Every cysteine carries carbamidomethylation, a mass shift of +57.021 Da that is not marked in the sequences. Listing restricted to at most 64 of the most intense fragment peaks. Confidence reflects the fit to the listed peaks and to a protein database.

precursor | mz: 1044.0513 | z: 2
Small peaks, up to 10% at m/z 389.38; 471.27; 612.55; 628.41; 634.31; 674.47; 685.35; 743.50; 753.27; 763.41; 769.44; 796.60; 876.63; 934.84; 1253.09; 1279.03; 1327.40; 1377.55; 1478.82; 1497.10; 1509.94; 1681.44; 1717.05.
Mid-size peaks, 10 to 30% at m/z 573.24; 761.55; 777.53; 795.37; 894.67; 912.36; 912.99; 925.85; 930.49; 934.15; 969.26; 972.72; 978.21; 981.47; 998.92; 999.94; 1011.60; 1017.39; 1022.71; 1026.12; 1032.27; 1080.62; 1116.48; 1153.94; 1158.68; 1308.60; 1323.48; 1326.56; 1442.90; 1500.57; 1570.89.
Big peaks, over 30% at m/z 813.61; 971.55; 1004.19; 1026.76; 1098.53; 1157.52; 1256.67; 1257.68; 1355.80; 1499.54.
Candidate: SGASTLAGSVVDAPISTTTPVR, probability 99%
Mods: none
Theoretical neutral mass: 2086.0906 Da
Mass error: -1.2 ppm
Bonds covered: 11 of 21
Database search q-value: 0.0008
Source protein: Uncharacterized protein (M408DRAFT_115455, A0A0C2WTS0)
Location: 123-144
Organism: Serendipita vermifera
Precursor neutral mass: 2086.088 Da
Peak annotations: y5 573.24; y6 674.47; y7 761.55; y9 971.55; y11 1157.52; y12 1256.67; y13 1355.80; y14 1442.90; y15 1499.54; y16 1570.89; b11 930.49; b13 1116.48; b15 1326.56; b19 1717.05; y7-H2O 743.50; b10-H2O 813.61; b11-H2O 912.36; b13-H2O 1098.53; b15-H2O 1308.60; y9 13C 972.72; y11 13C 1158.68; y12 13C 1257.68; b15 13C 1327.40; y15 13C 1500.57

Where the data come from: Sample from Serendipita vermifera MAFF 305830. Sample conditions: method: 2D LC-MS/MS, LTQ Orbitrap. The sample was digested using trypsin. Expect fragment mass errors of up to 0.5 m/z.